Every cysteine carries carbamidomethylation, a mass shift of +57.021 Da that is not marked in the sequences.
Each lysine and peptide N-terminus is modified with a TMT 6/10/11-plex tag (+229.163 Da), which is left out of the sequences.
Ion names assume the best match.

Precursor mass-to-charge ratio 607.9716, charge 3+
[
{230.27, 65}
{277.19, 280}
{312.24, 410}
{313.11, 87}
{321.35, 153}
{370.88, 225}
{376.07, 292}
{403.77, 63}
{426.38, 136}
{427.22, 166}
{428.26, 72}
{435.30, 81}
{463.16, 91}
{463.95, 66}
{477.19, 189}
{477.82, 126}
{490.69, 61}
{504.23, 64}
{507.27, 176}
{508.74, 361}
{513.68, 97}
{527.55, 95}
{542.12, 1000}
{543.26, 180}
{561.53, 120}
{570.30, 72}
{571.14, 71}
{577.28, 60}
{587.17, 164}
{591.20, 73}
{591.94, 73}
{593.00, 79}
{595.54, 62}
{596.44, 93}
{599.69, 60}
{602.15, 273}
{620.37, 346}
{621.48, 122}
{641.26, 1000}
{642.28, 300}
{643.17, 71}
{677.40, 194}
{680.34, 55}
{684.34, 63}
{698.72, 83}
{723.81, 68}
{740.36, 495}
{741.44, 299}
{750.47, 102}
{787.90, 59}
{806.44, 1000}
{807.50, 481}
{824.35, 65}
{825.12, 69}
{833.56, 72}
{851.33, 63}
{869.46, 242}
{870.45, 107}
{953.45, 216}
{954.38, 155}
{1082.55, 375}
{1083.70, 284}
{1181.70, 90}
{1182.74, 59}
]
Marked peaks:
312.24  y2
321.35  y5 2+
370.88  y6 2+
403.77  b5 2+
426.38  y7-H2O 2+
427.22  y3
435.30  y7 2+
477.19  b6 2+
507.27  b2
508.74  y8 2+
542.12  y4 or b7 2+
620.37  b3
621.48  b3 isotope
641.26  y5
642.28  y5 isotope
677.40  b4
698.72  b10 2+
740.36  y6
741.44  y6 isotope
806.44  b5
807.50  b5 isotope
824.35  b12 2+
869.46  y7
870.45  y7 isotope
953.45  b6
954.38  b6 isotope
1082.55  b7
1083.70  b7 isotope
1181.70  b8
1182.74  b8 isotope
Ranking:
1. NYIGEFEVVDDHR: firm
Molecular formula: C78[13C]4H121N20[15N]O26
Monoisotopic mass: 1820.8896 Da
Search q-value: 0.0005
Source protein: 40S ribosomal protein S15a (PAPYR_7489, A0ABQ8UJZ8)
Position in protein: 45-57
Observed mass: 1820.893 Da
Peptide ends: one end was not made by the enzyme
Order not shown by the fragments: N1-Y2, V9-D10

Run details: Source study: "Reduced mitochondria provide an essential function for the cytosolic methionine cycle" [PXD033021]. The sample was sourced from Paratrimastix pyriformis. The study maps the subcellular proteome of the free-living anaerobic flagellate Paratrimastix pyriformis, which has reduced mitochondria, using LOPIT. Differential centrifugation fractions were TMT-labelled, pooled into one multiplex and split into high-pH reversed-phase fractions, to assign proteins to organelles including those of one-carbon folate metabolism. Sample details: material: cells; tmt channels: differential centrifugation subcellular fractions (LOPIT). Digest: trypsin. Fragmentation by CID; spectra measured on Orbitrap Fusion. Fragment tolerance: 0.5 m/z.